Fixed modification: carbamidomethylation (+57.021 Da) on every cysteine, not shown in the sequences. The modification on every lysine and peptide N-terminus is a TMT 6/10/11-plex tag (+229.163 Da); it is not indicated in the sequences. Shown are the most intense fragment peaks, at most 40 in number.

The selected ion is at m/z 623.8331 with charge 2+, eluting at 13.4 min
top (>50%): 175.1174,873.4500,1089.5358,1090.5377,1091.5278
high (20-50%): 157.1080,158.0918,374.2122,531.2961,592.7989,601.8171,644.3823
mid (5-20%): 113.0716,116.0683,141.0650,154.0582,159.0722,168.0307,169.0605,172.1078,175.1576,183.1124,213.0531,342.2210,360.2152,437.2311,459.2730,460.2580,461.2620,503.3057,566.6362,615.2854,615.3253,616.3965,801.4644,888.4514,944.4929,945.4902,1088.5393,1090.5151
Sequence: ETALNDAQR (near certain)
Formula: C48[13C]4H88N15[15N]O19
Error: +0.0 ppm
Matched intensity: 43%
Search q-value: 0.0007
Protein: tRNA-splicing endonuclease positive effector (HaLaN_15055, A0A699Z7Z1)
Residues: 388-396
Order taken from the database: N5-D6
Peak identities: 175.1174 is y1 | 873.4500 is b6 | 374.2122 is y3 | 531.2961 is b3 | 158.0918 is y1-NH3 | 157.1080 is y1-H2O | 644.3823 is b4 | 460.2580 is b2 | 888.4514 is y8 | 615.3253 is parent-NH3++ | 944.4929 is b7 | 503.3057 is a3

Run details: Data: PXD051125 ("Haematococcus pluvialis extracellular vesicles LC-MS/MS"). Experimental condition: organism: Haematococcus pluvialis; material: extracellular vesicles from culture medium; treatment: high light (350 µmol/m2/s) and sodium acetate (45 mM) stress; extract: exosome protein extraction kit, tryptic peptides; method: TMT labelling, HPLC fractionation, LC-MS/MS. Digestion enzyme: trypsin.